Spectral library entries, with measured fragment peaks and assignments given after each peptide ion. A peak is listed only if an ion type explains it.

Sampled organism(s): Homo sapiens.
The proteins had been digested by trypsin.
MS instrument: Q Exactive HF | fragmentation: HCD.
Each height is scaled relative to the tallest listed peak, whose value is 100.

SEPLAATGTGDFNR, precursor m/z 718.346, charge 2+
120.080:5 [imm F]
175.118:13 [y1]
183.149:82 [int(PL-CO)]
185.127:3 [int(LA)]
189.086:19 [a2]
211.143:62 [int(PL)]
217.081:20 [b2]
272.135:4 [y2-NH3]
282.180:53 [int(PLA)]
296.121:5 [b3-H2O]
314.132:15 [b3]
353.217:19 [int(PLAA)]
399.220:4 [a4]
409.207:6 [b4-H2O]
427.216:6 [b4]
436.227:32 [y3]
480.241:7 [b5-H2O]
498.253:7 [b5]
569.288:4 [b6]
601.297:10 [y12-H2O++]
608.276:14 [y5]
610.305:15 [y12++]
709.326:13 [y6]
749.318:4 [y7-NH3]
766.344:59 [y7]
850.364:5 [y8-NH3]
867.391:71 [y8]
920.421:8 [y9-H2O]
921.406:5 [y9-NH3]
938.428:81 [y9]
991.456:11 [y10-H2O]
1009.466:100 [y10]
1122.549:22 [y11]
1219.602:23 [y12]
Assignment confidence: firm

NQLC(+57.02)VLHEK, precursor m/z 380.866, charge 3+
129.102:29 [y1-H2O]
130.086:23 [y1-NH3]
133.043:25 [imm C(cam)]
147.112:26 [y1]
207.110:18 [y3++]
226.082:37 [b2-NH3]
232.110:73 [int(C(+57.02)V-CO)]
239.113:11 [int(HE-CO)]
243.107:21 [b2]
249.098:15 [int(HE-H2O)]
251.149:37 [int(LH)]
258.144:35 [y2-H2O]
260.106:23 [int(C(+57.02)V)]
263.652:24 [y4++]
267.108:46 [int(HE)]
274.120:19 [int(LC(+57.02))]
276.156:34 [y2]
313.186:19 [y5++]
338.178:10 [b3-H2O]
350.219:15 [int(VLH)]
373.187:11 [int(LC(+57.02)V)]
384.689:46 [y6-NH3++]
393.201:100 [y6++]
395.204:14 [y3-H2O]
413.212:93 [y3]
449.742:11 [y7++]
479.259:12 [int(VLHE)]
510.249:13 [int(C(+57.02)VLH)]
526.295:81 [y4]
625.364:51 [y5]
785.396:42 [y6]
Assignment confidence: firm

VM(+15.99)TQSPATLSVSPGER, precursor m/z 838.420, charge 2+
175.118:9 [y1]
183.112:5 [b2-CH4SO]
185.091:4 [int(SP)]
230.113:9 [int(TQ)]
247.109:24 [b2]
284.159:4 [b3-CH4SO]
299.133:5 [int(TQS-H2O)]
317.144:9 [int(TQS)]
330.145:5 [b3-H2O]
348.158:9 [b3]
377.145:7 [int(M(+15.99)TQ)]
458.236:22 [y4]
545.264:28 [y5]
563.249:5 [b5]
644.333:6 [y6]
731.369:26 [y7]
844.444:15 [y8]
945.497:14 [y9]
1113.584:100 [y11]
1182.603:5 [y12-H2O]
1200.617:48 [y12]
1328.678:11 [y13]
1429.725:28 [y14]
Assignment confidence: firm